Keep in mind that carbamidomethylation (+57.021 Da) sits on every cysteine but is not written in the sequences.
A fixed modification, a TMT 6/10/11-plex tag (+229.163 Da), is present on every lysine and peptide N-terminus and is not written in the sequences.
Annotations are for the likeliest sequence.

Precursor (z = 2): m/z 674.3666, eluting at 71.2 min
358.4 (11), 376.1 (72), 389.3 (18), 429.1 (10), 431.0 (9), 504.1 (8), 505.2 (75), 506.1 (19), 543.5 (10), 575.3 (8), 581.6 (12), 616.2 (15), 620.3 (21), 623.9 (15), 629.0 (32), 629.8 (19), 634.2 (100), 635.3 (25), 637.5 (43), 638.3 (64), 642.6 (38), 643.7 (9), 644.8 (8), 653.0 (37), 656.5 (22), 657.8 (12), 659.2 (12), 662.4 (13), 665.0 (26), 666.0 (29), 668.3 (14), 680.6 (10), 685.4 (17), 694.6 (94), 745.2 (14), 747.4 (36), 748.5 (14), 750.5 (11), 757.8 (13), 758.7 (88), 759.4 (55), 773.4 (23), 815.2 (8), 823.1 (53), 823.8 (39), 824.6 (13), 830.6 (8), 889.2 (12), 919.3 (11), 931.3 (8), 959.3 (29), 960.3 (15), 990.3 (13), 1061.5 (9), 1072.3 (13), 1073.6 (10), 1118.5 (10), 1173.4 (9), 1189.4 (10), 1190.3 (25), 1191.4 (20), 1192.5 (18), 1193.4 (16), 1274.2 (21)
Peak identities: 389.3 -> y3 +LTR, 575.3 -> y5 +GE, 919.3 -> y9, 990.3 -> y10 +A, 1061.5 -> y11 +A, 358.4 -> b2 +GA, 429.1 -> b3 +A, 543.5 -> b5 +GG, 642.6 -> b6 +V, 773.4 -> b7 +M, 830.6 -> b8 +G, 959.3 -> b9 +E, 931.3 -> a9, 643.7 -> b6 13C, 960.3 -> b9 13C
Proposed peptide: GAAGGVMGELTR
Conf.: highly likely
PTMs: only the fixed ones; Formula: C53[13C]4H99N16[15N]O18S; Matched intensity: 14%; Precursor neutral mass: 1346.719 Da; Residues whose order the peaks leave open: L10-R12

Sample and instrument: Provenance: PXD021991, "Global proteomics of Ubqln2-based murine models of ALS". The study's record names Homo sapiens and Mus musculus. Sample details: material: hippocampus; tmt channels: Ubqln2 knockout and wild type littermates mixed; method: TMT10-plex SPS-MS3, Orbitrap Fusion; fraction: 4. Enzyme used for proteolysis: trypsin. Spectra were acquired by CID fragmentation. Expect fragment mass errors of up to 0.5 m/z.